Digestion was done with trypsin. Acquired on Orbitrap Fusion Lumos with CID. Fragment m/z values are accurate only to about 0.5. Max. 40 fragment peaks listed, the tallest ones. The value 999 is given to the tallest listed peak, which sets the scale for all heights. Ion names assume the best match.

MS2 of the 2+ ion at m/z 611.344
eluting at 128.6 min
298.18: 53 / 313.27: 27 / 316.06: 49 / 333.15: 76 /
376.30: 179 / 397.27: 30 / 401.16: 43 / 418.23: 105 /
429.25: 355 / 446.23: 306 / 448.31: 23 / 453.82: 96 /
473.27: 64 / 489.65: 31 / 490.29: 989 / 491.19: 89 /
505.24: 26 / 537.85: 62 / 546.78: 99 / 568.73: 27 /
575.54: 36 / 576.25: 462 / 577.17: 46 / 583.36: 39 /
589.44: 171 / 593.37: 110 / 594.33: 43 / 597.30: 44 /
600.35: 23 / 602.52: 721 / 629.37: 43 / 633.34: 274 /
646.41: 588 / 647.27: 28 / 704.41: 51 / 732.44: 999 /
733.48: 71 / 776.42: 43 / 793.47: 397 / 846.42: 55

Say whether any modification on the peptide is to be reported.
Yes, it is modified: acetylation on the N-terminus and a TMT 6/10/11-plex tag on K8.

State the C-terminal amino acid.
That is lysine (K).

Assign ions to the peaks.
298.18 (b2-H2O), 316.06 (b2), 376.30 (y1), 397.27 (y5^2), 401.16 (a3), 429.25 (b3), 453.82 (y6^2), 473.27 (y2-NH3), 490.29 (y2), 491.19 (y2+i), 546.78 (y7^2), 576.25 (b4), 577.17 (b4+i), 589.44 (y3), 602.52 (parent-H2O^2), 629.37 (y4-NH3), 633.34 (b5), 646.41 (y4), 647.27 (y4+i), 704.41 (a6), 732.44 (b6), 733.48 (b6+i), 776.42 (y5-NH3), 793.47 (y5), 846.42 (b7)

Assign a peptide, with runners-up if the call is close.
[Acetyl]-SWLFGVNK[TMT6plex] [99%]

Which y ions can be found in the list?
y1, y2, y3, y4, y5, y6 and y7.

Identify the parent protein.
ATPase family AAA domain-containing protein 3B (ATAD3B, Q5T9A4), residues 2 to 9.

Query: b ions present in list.
b2, b3, b4, b5, b6 and b7.